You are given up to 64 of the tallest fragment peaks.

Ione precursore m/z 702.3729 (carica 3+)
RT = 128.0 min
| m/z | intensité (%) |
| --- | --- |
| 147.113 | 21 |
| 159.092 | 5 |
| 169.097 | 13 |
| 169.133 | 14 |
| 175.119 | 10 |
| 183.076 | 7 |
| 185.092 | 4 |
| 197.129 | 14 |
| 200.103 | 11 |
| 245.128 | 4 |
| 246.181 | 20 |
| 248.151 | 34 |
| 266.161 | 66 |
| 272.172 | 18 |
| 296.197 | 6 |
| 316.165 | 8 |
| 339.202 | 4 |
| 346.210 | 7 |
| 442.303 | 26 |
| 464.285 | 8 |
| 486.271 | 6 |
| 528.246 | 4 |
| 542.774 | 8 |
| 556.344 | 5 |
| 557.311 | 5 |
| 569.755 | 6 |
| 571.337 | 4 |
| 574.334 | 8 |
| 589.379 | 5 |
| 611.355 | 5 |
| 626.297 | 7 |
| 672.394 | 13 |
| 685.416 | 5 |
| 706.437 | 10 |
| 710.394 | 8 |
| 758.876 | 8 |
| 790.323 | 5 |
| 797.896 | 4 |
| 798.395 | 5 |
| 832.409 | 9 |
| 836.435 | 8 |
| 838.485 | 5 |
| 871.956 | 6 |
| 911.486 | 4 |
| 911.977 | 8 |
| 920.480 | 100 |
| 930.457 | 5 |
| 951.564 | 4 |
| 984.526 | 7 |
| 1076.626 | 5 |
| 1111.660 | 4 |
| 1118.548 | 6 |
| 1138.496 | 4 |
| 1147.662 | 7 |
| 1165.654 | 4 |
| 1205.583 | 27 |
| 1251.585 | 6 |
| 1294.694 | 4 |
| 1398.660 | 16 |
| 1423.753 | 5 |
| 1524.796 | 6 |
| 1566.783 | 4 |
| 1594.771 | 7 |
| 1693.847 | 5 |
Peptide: no confident match
Observed mass: 2104.097 Da

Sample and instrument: Species in the dataset: Homo sapiens and Mus musculus. Proteins were cut into peptides with trypsin. MS used: Q Exactive.